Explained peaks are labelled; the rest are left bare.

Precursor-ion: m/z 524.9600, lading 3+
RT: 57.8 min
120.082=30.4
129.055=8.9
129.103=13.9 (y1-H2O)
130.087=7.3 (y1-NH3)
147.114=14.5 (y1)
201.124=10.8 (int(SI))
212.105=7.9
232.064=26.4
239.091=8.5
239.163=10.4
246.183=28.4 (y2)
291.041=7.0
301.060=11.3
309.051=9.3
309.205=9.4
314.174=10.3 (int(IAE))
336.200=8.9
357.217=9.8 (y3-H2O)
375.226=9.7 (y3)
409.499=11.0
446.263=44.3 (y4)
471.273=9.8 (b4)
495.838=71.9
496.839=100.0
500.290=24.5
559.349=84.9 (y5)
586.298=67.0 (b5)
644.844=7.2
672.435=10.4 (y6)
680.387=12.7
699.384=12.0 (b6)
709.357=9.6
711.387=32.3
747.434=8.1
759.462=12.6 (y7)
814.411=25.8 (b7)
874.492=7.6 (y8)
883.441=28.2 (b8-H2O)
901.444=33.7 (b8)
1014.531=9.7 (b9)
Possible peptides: {"SRNLDLDSIIAEVK": "99%"}
Modified residues: none
Molecular formula: C67H117N19O24
Mass error: +4.0 ppm
Explained intensity: 52%
Protein match: Keratin, type II cytoskeletal 2 epidermal (KRT2, P35908)
Location: 340-353

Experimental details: The sample was taken from Homo sapiens. Frag. method: HCD.